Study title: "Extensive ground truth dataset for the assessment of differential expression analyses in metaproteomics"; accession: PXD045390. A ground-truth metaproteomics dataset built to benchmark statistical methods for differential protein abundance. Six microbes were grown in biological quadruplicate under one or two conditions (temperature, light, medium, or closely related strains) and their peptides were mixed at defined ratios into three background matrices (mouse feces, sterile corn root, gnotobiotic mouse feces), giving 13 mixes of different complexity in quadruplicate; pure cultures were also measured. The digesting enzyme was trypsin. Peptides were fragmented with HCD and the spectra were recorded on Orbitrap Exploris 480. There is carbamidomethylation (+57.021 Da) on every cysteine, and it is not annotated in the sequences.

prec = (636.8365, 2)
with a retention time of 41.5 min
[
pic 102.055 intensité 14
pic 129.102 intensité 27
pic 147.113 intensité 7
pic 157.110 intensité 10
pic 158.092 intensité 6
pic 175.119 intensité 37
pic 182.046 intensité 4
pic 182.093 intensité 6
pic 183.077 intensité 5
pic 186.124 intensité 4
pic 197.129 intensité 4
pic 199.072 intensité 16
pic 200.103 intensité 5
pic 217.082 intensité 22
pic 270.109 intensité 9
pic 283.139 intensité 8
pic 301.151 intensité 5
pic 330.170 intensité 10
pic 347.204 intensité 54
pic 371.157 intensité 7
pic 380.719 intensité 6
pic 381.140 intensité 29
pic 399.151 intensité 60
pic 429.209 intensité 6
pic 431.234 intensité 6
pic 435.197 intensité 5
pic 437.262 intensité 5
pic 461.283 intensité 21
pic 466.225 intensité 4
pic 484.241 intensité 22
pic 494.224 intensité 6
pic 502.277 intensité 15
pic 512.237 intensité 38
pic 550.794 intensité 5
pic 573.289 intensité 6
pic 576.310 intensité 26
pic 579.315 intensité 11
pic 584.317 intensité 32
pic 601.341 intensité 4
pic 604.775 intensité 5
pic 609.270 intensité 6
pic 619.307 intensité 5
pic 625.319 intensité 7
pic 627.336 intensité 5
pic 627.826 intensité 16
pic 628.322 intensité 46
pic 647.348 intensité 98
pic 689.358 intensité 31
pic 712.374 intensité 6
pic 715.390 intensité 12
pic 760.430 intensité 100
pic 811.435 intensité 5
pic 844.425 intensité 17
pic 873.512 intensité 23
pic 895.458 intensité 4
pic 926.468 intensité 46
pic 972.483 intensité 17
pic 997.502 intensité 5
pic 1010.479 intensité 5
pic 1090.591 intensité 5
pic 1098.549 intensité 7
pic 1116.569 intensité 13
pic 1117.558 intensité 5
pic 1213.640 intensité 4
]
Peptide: RGGVVDQVDATR
Conf.: confident, 99%
Also possible: none found
Modified residues: none; Elemental formula: C51H89N19O19; Monoisotopic mass: 1271.6582 Da; Mass error: +0.2 ppm; Explained intensity: 29%; Backbone bonds with an ion: 7 of 11; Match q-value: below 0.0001; Neutral mass: 1271.658 Da
Peak labels:
[
pic 102.055 intensité 14 = n/a
pic 129.102 intensité 27 = n/a
pic 147.113 intensité 7 = n/a
pic 157.110 intensité 10 = y1-H2O+
pic 158.092 intensité 6 = y1-NH3+
pic 175.119 intensité 37 = y1+
pic 182.046 intensité 4 = n/a
pic 182.093 intensité 6 = n/a
pic 183.077 intensité 5 = n/a
pic 186.124 intensité 4 = n/a
pic 197.129 intensité 4 = n/a
pic 199.072 intensité 16 = n/a
pic 200.103 intensité 5 = n/a
pic 217.082 intensité 22 = n/a
pic 270.109 intensité 9 = n/a
pic 283.139 intensité 8 = n/a
pic 301.151 intensité 5 = n/a
pic 330.170 intensité 10 = n/a
pic 347.204 intensité 54 = y3+
pic 371.157 intensité 7 = n/a
pic 380.719 intensité 6 = n/a
pic 381.140 intensité 29 = n/a
pic 399.151 intensité 60 = n/a
pic 429.209 intensité 6 = n/a
pic 431.234 intensité 6 = n/a
pic 435.197 intensité 5 = n/a
pic 437.262 intensité 5 = n/a
pic 461.283 intensité 21 = n/a
pic 466.225 intensité 4 = n/a
pic 484.241 intensité 22 = n/a
pic 494.224 intensité 6 = n/a
pic 502.277 intensité 15 = n/a
pic 512.237 intensité 38 = n/a
pic 550.794 intensité 5 = n/a
pic 573.289 intensité 6 = n/a
pic 576.310 intensité 26 = n/a
pic 579.315 intensité 11 = n/a
pic 584.317 intensité 32 = b6+
pic 601.341 intensité 4 = n/a
pic 604.775 intensité 5 = n/a
pic 609.270 intensité 6 = n/a
pic 619.307 intensité 5 = n/a
pic 625.319 intensité 7 = n/a
pic 627.336 intensité 5 = n/a
pic 627.826 intensité 16 = prec-H2O++
pic 628.322 intensité 46 = prec-NH3++
pic 647.348 intensité 98 = n/a
pic 689.358 intensité 31 = y6+
pic 712.374 intensité 6 = b7+
pic 715.390 intensité 12 = n/a
pic 760.430 intensité 100 = n/a
pic 811.435 intensité 5 = b8+
pic 844.425 intensité 17 = n/a
pic 873.512 intensité 23 = n/a
pic 895.458 intensité 4 = n/a
pic 926.468 intensité 46 = b9+
pic 972.483 intensité 17 = n/a
pic 997.502 intensité 5 = b10+
pic 1010.479 intensité 5 = n/a
pic 1090.591 intensité 5 = n/a
pic 1098.549 intensité 7 = b11+
pic 1116.569 intensité 13 = y11+
pic 1117.558 intensité 5 = n/a
pic 1213.640 intensité 4 = n/a
]